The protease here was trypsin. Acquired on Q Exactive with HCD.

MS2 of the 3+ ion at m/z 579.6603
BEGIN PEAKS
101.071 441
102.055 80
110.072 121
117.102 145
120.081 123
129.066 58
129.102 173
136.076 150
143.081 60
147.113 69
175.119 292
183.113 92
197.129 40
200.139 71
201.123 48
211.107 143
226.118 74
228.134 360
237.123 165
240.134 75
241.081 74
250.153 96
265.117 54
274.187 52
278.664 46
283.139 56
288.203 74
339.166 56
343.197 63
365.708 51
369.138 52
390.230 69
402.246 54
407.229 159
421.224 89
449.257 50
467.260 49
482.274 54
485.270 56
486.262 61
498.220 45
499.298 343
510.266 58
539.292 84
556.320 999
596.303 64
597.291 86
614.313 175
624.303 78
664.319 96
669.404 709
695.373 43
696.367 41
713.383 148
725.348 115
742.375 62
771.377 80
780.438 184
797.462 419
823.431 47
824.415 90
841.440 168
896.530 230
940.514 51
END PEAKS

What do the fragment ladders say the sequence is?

The precursor sits at m/z 579.6603 with charge 3+, so the neutral mass is 1735.959 Da.

Start at 19.018 (water plus a proton) and follow the y series from the C-terminus:
y1 175.119: +156.101 = R
y2 274.187: +99.068 = V
y3 402.246: +128.059 = Q
y4 499.298: +97.052 = P
y5 556.320: +57.022 = G
y6 669.404: +113.084 = L/I
y7 797.462: +128.058 = Q
y8 896.530: +99.068 = V
From the final y ion to the full peptide (MH+): 840.44 = a stretch that the mass alone does not identify

Take a proton (1.007) as the start and read the b series from the N-terminus:
b2 228.134: +227.127 = a gap consistent with A + R, or L/I + N, or Q + V
b4 485.270: +257.136 = a gap consistent with A + W, or E + K, or R + T
b5 614.313: +129.043 = E
b6 713.383: +99.070 = V
b7 841.440: +128.057 = Q
b8 940.514: +99.074 = V

The steps fix [227.127 Da][257.136 Da]EVQVQLGPQVR, where a mass stands for residues that they leave open. L stands for leucine or isoleucine, which have the same mass.

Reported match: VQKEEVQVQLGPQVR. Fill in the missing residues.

The gap of 227.127 is VQ, calculated 227.127.
The gap of 257.136 is KE, calculated 257.138.
The whole peptide comes to 1735.958 Da, against 1735.959 measured.

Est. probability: 0.99
Peak identities: 101.071 = imm(Q); 102.055 = imm(E); 175.119 = y1; 200.139 = a2; 211.107 = b2-NH3; 226.118 = int. PQ; 228.134 = b2; 250.153 = y4(2+); 274.187 = y2; 278.664 = y5(2+); 283.139 = int. GPQ; 402.246 = y3; 421.224 = b7(2+); 467.260 = b4-H2O; 482.274 = y4-NH3; 485.270 = b4; 499.298 = y4; 539.292 = y5-NH3; 556.320 = y5; 596.303 = b5-H2O; 597.291 = b5-NH3; 614.313 = b5; 669.404 = y6; 695.373 = b6-H2O; 713.383 = b6; 780.438 = y7-NH3; 797.462 = y7; 823.431 = b7-H2O; 824.415 = b7-NH3; 841.440 = b7; 896.530 = y8; 940.514 = b8